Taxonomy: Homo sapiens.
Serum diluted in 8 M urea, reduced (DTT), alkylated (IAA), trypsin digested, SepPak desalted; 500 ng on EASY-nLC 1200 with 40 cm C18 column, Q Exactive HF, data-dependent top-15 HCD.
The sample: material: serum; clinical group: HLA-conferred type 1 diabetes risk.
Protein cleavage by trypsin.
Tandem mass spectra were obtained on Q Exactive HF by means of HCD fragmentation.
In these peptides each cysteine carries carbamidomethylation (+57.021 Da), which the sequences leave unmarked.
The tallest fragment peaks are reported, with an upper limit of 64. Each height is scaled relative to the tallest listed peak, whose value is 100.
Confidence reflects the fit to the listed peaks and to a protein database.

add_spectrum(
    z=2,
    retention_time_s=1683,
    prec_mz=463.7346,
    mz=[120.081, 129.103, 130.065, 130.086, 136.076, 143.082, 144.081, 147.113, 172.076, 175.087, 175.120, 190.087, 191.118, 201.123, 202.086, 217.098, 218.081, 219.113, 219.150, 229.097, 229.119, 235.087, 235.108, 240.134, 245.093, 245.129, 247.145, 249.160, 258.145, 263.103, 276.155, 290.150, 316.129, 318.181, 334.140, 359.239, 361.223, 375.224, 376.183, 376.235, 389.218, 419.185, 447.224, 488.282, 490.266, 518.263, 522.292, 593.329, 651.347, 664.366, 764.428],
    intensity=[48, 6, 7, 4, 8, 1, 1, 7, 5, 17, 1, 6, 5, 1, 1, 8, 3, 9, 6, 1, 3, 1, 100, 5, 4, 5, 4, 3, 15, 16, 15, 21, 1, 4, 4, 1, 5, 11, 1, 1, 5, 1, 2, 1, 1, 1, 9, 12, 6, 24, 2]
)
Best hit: DFAAFVEK (prob. 99%)
Modifications: none | Calculated mass: 925.4545 Da | Precursor mass error: +0.1 ppm | Cleavages seen: 6 of 7 | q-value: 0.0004 | Source protein: Albumin (ALB, P02768) | Residues: 574-581 | Measured neutral mass: 925.455 Da | Cleavage: one end was not made by the enzyme | Order not fixed by the main ion series: D1-F2
Fragment assignments:
mz,ion
147.113,y1
276.155,y2
375.224,y3
522.292,y4
593.329,y5
664.366,y6
263.103,b2
334.140,b3
129.103,y1-H2O
130.086,y1-NH3
258.145,y2-H2O
245.093,b2-H2O
316.129,b3-H2O
235.108,a2
143.082,internal AA
191.118,internal FA-CO
201.123,internal VE-CO
219.113,internal FA
219.150,internal FV-CO
229.119,internal VE
247.145,internal FV
290.150,internal FAA
318.181,internal AFV
389.218,internal AAFV
447.224,internal AFVE
120.081,imm(F)